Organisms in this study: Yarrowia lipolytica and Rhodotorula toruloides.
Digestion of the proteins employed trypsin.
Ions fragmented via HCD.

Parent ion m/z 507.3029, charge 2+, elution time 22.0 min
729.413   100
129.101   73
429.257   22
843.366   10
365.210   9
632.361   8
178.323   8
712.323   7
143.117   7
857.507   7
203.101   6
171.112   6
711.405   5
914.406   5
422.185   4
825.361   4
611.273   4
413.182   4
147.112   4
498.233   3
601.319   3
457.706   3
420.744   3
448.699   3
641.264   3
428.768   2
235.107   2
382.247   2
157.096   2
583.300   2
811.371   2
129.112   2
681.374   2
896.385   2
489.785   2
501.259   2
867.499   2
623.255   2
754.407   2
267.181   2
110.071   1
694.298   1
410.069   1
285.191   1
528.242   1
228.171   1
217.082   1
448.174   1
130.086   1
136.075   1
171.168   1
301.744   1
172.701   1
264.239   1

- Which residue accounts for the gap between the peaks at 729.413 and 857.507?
  Delta = 128.094; match: lysine (K) (residue mass 128.095).

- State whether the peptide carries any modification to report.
  No, nothing to report.

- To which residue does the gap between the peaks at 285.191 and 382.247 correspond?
  Spacing 97.056 -> proline (P), residue mass 97.053.

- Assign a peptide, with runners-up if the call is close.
  GVKPPSSTLK (99%)

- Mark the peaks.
  - y7, 729.41
- a2, 129.10
- y8++, 429.26
- y7++, 365.21
- y6, 632.36
- y8, 857.51
- y7-H2O, 711.41
- y1, 147.11
- y8-NH3++, 420.74
- b4, 382.25
- b2, 157.10
- b9, 867.50
- b8, 754.41
- b3-H2O, 267.18
- b3, 285.19
- internal VK, 228.17
- y1-NH3, 130.09

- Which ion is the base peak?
  m/z 729.413 is due to y7, that is, the last 7 residues (PPSSTLK), charge 1+.